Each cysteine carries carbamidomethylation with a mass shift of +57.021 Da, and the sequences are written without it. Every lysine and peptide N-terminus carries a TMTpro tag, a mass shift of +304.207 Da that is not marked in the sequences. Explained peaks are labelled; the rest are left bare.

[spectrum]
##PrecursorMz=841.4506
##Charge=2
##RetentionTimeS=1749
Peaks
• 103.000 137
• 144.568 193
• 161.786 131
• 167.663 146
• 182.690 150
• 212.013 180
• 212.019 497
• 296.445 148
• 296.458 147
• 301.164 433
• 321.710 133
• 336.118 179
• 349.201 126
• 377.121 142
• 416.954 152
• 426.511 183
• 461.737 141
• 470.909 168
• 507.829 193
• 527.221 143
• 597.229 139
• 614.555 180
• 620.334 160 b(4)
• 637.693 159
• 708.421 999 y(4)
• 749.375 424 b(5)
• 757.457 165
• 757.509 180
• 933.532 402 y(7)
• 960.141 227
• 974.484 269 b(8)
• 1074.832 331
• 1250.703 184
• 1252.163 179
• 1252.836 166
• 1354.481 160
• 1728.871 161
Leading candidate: GNSGEPGAP[Oxidation]GSK, 40%; else something unlisted, 60%

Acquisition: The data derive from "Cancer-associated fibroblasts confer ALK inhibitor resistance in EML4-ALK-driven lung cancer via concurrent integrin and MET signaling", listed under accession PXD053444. The specimen is from Homo sapiens. Recorded for this sample: run type: fraction series; extract: whole proteome (no phospho-enrichment); tmt channels: vehicle (DMSO) or ALK inhibitor (AL1), monoculture or coculture with fibroblasts, 4 replicates each; fraction: 11. Digested with trypsin. Instrument: Q Exactive (fragmentation by HCD).